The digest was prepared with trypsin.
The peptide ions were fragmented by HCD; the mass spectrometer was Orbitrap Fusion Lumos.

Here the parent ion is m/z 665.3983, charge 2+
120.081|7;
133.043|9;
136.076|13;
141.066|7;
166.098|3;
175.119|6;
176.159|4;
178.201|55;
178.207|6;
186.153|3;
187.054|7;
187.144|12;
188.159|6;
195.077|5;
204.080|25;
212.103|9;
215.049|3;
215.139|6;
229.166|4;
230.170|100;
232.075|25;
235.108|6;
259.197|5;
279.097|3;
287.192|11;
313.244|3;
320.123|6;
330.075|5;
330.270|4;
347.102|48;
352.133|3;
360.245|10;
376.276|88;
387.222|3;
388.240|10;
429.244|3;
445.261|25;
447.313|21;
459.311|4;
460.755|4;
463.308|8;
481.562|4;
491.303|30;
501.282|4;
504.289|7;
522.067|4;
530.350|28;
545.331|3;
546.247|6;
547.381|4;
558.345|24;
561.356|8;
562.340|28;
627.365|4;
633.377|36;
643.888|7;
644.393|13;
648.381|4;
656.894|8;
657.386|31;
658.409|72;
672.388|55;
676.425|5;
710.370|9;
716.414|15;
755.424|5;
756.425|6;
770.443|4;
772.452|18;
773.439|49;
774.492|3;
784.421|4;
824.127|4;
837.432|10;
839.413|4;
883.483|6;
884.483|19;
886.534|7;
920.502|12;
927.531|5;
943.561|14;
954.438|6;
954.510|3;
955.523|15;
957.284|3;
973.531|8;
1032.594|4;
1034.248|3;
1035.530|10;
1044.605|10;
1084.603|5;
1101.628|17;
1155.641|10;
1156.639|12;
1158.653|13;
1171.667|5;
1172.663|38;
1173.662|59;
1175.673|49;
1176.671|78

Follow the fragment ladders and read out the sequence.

The precursor is at m/z 665.3983, its charge is 2+, and its neutral mass is 1328.782 Da.

y ions, from the C-terminus, starting at water plus a proton (19.018):
y1 376.276: +357.258 = K(+229.16)
y2 447.313: +71.037 = A
y3 561.356: +114.043 = N
y4 658.409: +97.053 = P
y5 772.452: +114.043 = N
What is left from the last y ion to MH+: 557.34 = a gap that this step does not resolve

b series, read from the N-terminus, beginning at a proton (1.007):
b1 287.192: +286.185 = G with the terminal +229.16
b2 388.240: +101.048 = T
b3 445.261: +57.021 = G
b4 558.345: +113.084 = L/I
b5 672.388: +114.043 = N
b7 883.483: +211.095 = possibly N + P
From the last b ion to the whole peptide (MH+, less water): 428.30 = possibly A + K(+229.16)

This spectrum was matched to [TMT6plex]-GTGLNPNAK[TMT6plex], which has a computed mass of 1328.782 Da. The ladders do not distinguish L from I.

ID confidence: 99%
Interpreted peaks: whole tag at 230.170, a1 at 259.197, b1 at 287.192, a2 at 360.245, y1 at 376.276, b2 at 388.240, b3 at 445.261, y2 at 447.313, a4 at 530.350, b4 at 558.345, y3 at 561.356, a5 at 644.393, y4 at 658.409, b5 at 672.388, y5-NH3 at 755.424, y5 at 772.452, b7 at 883.483